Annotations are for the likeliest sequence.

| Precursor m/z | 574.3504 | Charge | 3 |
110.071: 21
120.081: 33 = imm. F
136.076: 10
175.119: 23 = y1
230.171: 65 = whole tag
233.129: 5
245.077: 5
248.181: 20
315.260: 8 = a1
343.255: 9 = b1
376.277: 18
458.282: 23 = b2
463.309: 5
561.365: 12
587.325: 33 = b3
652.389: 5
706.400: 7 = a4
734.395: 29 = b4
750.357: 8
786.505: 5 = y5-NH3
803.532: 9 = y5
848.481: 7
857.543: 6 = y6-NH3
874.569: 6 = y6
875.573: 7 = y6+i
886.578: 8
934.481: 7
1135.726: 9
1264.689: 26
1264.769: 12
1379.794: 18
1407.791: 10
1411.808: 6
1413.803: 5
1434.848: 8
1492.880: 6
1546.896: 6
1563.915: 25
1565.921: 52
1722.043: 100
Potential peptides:
1) (+229.16)-IDEFLATGK(+229.16)LR | secure
Modifications: a TMT 6/10/11-plex tag on the N-terminus and a TMT 6/10/11-plex tag on K9
Molecular formula: C73[13C]8H135N17[15N]2O21
Monoisotopic mass: 1720.0289 Da
Precursor mass error: +0.3 ppm
Explained intensity: 39%
From protein: DNA polymerase beta (POLB, P06746)
Organism: Homo sapiens
Measured neutral mass: 1720.029 Da
Stretches of unproven order: T7-L10

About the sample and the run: The sample is from Homo sapiens. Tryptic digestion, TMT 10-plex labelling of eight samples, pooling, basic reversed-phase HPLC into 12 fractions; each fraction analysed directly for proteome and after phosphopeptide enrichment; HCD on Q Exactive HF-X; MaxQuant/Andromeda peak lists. Experimental condition: strain: iPSC line with NKX2-1 GFP and SFTPC tdTomato reporters; material: iPSC-derived alveolar epithelial type 2 cells; genotype: doxycycline-inducible KRAS G12D in AAVS1; extract: whole proteome; tmt mix: doxycycline vs vehicle. Proteins were cut into peptides with trypsin. MS instrument: Q Exactive HF-X. Fragments with a clear isotope pattern were recalculated as singly charged ions.